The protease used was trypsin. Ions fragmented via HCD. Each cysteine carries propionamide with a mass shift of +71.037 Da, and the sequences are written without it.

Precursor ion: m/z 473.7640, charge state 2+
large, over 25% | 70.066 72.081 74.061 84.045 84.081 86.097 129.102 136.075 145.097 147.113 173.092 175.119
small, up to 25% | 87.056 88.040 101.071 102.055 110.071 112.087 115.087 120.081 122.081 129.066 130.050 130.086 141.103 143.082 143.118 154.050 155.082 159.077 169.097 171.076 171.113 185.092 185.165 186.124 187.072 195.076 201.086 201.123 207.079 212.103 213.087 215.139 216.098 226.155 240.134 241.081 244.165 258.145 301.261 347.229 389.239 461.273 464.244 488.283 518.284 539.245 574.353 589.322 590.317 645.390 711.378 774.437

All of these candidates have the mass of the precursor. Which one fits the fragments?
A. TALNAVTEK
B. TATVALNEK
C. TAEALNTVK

Final answer: C, TAEALNTVK. How many b and y ions does each candidate match? 3 for A, 3 for B and 7 for C.

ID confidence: 0.99
Identified fragments:
* 147.113 = y(1)
* 347.229 = y(3)
* 461.273 = y(4)
* 574.353 = y(5)
* 645.390 = y(6)
* 774.437 = y(7)
* 173.092 = b(2)
* 129.102 = y(1)-H2O
* 130.086 = y(1)-NH3
* 155.082 = b(2)-H2O
* 74.061 = a(1)
* 145.097 = a(2)
* 72.081 = imm. V
* 84.045 = imm. E-H2O
* 84.081 = imm. K-NH3
* 86.097 = imm. L/I
* 87.056 = imm. N
* 102.055 = imm. E